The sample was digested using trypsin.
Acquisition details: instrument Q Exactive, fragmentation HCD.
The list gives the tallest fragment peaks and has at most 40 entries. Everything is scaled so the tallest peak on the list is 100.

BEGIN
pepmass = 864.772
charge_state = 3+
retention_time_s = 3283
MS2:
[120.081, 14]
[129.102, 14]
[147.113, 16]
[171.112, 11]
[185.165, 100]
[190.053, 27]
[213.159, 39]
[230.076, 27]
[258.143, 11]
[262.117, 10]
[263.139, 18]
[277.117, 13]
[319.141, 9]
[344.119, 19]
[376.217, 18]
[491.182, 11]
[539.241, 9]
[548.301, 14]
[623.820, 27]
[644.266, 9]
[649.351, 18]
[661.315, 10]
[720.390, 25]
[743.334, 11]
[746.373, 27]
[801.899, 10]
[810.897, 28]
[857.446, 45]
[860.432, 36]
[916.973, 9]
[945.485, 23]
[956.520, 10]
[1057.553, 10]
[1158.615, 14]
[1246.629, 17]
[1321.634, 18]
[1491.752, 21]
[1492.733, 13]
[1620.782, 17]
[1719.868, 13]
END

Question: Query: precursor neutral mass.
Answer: A neutral mass of 2591.294 Da follows from (m/z − 1.00728) × 3.

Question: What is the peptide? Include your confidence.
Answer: VINDNFGIVEGLM[Dioxidation]TTVHATTATQK
How sure: 90%

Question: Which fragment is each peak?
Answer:
- 147.113: y1
- 376.217: y3
- 548.301: y5
- 649.351: y6
- 720.390: y7
- 857.446: y8
- 956.520: y9
- 1057.553: y10
- 1158.615: y11
- 1321.634: y12
- 661.315: y12^2
- 1491.752: y14
- 746.373: y14^2
- 1620.782: y15
- 810.897: y15^2
- 1719.868: y16
- 860.432: y16^2
- 916.973: y17^2
- 945.485: y18^2
- 213.159: b2
- 129.102: y1-H2O
- 258.143: y2-NH3
- 801.899: y15-H2O^2
- 539.241: b5-NH3
- 743.334: b7-NH3
- 185.165: a2
- 171.112: int GI
- 230.076: int ND
- 262.117: int NF
- 319.141: int NFG
- 344.119: int NDN
- 120.081: imm(F)